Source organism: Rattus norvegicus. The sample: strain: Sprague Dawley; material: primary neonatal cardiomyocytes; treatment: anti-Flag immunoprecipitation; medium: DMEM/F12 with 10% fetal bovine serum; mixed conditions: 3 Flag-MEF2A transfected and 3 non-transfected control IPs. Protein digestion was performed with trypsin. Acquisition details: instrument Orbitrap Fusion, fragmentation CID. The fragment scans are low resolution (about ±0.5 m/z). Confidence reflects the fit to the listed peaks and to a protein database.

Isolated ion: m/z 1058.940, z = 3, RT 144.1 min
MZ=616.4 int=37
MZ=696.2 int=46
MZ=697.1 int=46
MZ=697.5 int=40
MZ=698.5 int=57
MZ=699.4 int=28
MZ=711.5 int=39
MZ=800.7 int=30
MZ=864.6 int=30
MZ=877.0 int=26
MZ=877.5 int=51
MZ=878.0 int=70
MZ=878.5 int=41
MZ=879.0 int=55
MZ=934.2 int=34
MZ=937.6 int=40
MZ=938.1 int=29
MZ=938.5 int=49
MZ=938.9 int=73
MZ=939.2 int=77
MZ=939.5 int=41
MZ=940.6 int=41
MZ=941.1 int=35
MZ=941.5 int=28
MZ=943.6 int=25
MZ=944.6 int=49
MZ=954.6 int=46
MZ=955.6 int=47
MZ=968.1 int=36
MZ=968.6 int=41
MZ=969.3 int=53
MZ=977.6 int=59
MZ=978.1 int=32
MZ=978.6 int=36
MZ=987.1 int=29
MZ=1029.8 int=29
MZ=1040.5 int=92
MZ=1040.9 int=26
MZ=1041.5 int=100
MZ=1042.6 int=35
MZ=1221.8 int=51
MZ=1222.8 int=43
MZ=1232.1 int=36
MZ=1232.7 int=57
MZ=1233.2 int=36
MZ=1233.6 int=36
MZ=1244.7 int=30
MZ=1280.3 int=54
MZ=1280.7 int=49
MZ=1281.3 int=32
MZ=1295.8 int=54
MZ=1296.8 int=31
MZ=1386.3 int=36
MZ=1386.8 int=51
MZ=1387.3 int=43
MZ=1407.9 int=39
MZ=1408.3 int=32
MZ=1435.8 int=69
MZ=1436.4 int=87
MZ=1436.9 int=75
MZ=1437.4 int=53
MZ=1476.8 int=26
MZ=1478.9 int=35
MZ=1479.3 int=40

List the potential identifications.
(+304.21)-VLVALYEEPEK(+304.21)PTSALDFLK(+304.21) (0.99)

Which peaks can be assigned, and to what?
b3 616.4
y3 711.5
b5 800.7
y10++ 864.6
b11++ 940.6
y12++ 977.6
b8 1221.8
b8 13C 1222.8
b17++ 1232.7
y16++ 1244.7
y17++ 1280.3
y9 1295.8
y9 13C 1296.8
y19++ 1386.3